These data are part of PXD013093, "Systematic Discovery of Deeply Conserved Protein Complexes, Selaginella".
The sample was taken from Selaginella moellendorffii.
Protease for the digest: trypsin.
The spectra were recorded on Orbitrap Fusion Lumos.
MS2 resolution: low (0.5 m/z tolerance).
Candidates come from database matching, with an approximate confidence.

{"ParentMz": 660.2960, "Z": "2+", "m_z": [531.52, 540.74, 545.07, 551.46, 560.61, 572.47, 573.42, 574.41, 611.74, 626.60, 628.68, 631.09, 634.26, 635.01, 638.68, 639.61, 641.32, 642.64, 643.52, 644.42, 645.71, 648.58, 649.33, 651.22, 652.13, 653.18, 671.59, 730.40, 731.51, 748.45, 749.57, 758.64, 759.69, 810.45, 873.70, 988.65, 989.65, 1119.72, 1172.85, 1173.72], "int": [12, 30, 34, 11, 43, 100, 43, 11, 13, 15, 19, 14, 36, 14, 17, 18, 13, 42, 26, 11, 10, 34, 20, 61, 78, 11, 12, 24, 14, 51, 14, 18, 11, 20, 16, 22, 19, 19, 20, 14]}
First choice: AEMDDSVPDAAAK
Confidence: very strong, 99%
Chemical formula: C53H86N14O23S | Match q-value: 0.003 | Residues whose order the peaks leave open: A1-E2, P8-K13
Matched peaks: [(560.61, "y11++"), (572.47, "y6"), (573.42, "y6 M+1"), (651.22, "prec-H2O++"), (671.59, "y7"), (730.40, "b7-H2O"), (731.51, "b7-H2O M+1"), (748.45, "b7"), (749.57, "b7 M+1"), (758.64, "y8"), (759.69, "y8 M+1"), (873.70, "y9"), (988.65, "y10"), (1119.72, "y11")]